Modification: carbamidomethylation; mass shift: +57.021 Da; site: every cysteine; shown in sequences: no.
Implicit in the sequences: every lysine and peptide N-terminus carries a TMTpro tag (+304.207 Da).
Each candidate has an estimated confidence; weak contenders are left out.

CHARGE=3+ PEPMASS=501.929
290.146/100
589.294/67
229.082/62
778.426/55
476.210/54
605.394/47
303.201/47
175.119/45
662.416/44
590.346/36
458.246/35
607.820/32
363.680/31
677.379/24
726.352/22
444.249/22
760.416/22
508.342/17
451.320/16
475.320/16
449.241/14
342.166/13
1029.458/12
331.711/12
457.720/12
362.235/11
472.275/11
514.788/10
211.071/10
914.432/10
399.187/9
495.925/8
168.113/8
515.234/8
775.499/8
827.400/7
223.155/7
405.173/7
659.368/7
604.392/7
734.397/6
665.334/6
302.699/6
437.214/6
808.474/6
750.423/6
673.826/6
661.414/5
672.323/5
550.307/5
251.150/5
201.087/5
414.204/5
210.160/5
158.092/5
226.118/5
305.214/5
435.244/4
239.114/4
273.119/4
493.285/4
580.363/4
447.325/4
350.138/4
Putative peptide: GLN(deam)STHIADDR, almost certain
Mods: deamidation on N3 | Intensity explained: 64% | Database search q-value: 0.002 | Protein: LETM1 domain-containing protein 1 (Letmd1, Q924L1) | Residues: 311-321 | Species: Mus musculus | Measured neutral mass: 1502.765 Da | Residues whose order the peaks leave open: none
Annotation: 158.09 is y(1)-NH3, 175.12 is y(1), 223.16 is internal HI-CO, 239.11 is internal TH, 251.15 is internal HI, 273.12 is y(2)-NH3, 290.15 is y(2), 305.21 is cleaved tag, 362.24 is b(1), 363.68 is y(6)²⁺, 405.17 is y(3), 414.20 is y(7)²⁺, 437.21 is internal HIAD, 447.33 is a(2), 449.24 is b(6)-H2O²⁺, 457.72 is y(8)²⁺, 458.25 is b(6)²⁺, 475.32 is b(2), 476.21 is y(4), 495.93 is precursor-H2O³⁺, 514.79 is b(7)²⁺, 515.23 is y(9)²⁺, 550.31 is b(8)²⁺, 589.29 is y(5), 590.35 is b(3), 607.82 is b(9)²⁺, 659.37 is b(4)-H2O, 665.33 is b(10)²⁺, 677.38 is b(4), 726.35 is y(6), 760.42 is b(5)-H2O, 778.43 is b(5), 827.40 is y(7), 914.43 is y(8), 1029.46 is y(9)

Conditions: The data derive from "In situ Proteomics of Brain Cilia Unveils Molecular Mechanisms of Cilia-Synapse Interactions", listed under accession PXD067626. Origin (species): Mus musculus. The digesting enzyme was trypsin. How were the ions fragmented? By HCD.